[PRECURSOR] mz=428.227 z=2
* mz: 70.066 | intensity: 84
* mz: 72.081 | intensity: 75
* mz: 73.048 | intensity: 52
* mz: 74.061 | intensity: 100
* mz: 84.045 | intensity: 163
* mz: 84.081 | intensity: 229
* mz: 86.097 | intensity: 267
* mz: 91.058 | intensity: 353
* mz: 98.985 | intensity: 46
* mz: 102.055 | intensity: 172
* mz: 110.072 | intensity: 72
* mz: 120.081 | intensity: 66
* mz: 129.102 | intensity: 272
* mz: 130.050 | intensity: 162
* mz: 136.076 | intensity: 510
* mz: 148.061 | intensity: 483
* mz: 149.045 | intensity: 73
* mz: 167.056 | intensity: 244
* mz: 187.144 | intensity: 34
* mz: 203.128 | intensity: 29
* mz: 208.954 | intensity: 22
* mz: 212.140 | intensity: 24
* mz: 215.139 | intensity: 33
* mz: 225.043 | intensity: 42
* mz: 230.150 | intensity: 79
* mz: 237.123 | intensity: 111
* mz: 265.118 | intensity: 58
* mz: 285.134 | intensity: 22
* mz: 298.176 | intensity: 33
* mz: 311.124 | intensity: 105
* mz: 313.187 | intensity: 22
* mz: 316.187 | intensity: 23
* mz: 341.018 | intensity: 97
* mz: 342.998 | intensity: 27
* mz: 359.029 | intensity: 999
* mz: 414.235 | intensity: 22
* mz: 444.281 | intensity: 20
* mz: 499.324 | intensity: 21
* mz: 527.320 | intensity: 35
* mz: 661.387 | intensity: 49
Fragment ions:
- T immonium, 74.061
- E-H2O immonium, 84.045
- K-NH3 immonium, 84.081
- L/I immonium, 86.097
- E immonium, 102.055
- y1-H2O, 130.050
- Y immonium, 136.076
- y1, 148.061
- b2-H2O, 212.140
- b2, 230.150
- int. TTI-H2O, 298.176
- y2, 311.124
- b3-H2O, 313.187
- int. TTI, 316.187
- b4-H2O, 414.235
- b5-H2O, 527.320
Peptide: KTTTIYE
Est. probability: 0.60

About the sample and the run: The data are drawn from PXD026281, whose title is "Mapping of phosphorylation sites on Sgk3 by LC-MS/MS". Sample origin: Homo sapiens. Experimental condition: strain: HEK 293T cells (expression host); material: purified recombinant Sgk3 protein; extract: GluC digest. The protein sample was treated with Glu-C for digestion. The instrument was Q Exactive. Peaks come from MaxQuant's processed lists, in which most multiply charged fragments are given as 1+.